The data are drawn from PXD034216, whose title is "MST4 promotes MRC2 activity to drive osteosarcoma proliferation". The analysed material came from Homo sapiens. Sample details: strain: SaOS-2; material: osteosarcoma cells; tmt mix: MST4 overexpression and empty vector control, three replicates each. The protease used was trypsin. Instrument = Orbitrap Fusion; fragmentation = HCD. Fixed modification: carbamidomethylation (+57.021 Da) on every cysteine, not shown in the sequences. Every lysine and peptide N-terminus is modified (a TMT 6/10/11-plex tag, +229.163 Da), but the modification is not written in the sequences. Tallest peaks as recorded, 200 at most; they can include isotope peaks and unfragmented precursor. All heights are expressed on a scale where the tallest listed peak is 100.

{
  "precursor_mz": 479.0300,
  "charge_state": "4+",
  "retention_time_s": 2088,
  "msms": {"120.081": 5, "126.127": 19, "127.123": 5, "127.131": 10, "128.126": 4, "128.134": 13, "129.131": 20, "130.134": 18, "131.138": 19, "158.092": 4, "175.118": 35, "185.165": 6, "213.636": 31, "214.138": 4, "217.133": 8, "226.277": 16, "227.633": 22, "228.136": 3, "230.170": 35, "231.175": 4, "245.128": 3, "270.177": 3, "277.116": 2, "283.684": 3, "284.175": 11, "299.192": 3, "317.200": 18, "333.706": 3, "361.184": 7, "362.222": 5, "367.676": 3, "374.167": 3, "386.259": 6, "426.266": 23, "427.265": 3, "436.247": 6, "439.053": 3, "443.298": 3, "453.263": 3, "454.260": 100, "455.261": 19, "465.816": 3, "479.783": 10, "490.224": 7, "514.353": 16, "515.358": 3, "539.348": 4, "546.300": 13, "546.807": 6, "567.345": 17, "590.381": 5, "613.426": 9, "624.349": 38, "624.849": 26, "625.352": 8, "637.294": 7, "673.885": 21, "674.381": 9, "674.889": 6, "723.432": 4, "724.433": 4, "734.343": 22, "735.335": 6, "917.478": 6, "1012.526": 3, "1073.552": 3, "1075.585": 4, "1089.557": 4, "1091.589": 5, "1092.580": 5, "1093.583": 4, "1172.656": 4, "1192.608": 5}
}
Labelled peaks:
120.08 → imm F
126.13 → reporter ion
127.12 → reporter ion
127.13 → reporter ion
128.13 → reporter ion
128.13 → reporter ion
129.13 → reporter ion
130.13 → reporter ion
131.14 → reporter ion
158.09 → y1-NH3
175.12 → y1
217.13 → int PF-CO
227.63 → b2(2+)
228.14 → b2(2+) iso1
230.17 → cleaved tag
231.18 → cleaved tag iso1
245.13 → int PF
277.12 → int FE
284.18 → b3(2+)
317.20 → b1
333.71 → b4(2+)
361.18 → y3
362.22 → b5(2+)
367.68 → y6(2+)
374.17 → int PFE
426.27 → a2
427.27 → a2 iso1
436.25 → b2-H2O
454.26 → b2
455.26 → b2 iso1
490.22 → y4
514.35 → int GVK
515.36 → int GVK iso1
539.35 → a3
546.30 → y7(2+)
546.81 → y7(2+) iso1
567.35 → b3
590.38 → b7(2+)
624.35 → y9(2+)
624.85 → y9(2+) iso1
625.35 → y9(2+) iso2
637.29 → y5
673.89 → y10(2+)
674.38 → y10(2+) iso1
674.89 → y10(2+) iso2
723.43 → b5
724.43 → b5 iso1
734.34 → y6
1172.66 → y8-H2O
Peptide call: SHLVGVKPFEADR
Posterior probability: 0.99
Modified residues: only the fixed ones | Matched intensity: 82% | Bond coverage: 11 of 12 | Protein: Protein transport protein Sec16A (SEC16A, O15027) | Precursor neutral mass: 1912.091 Da | Residues the ladder does not order: A11-D12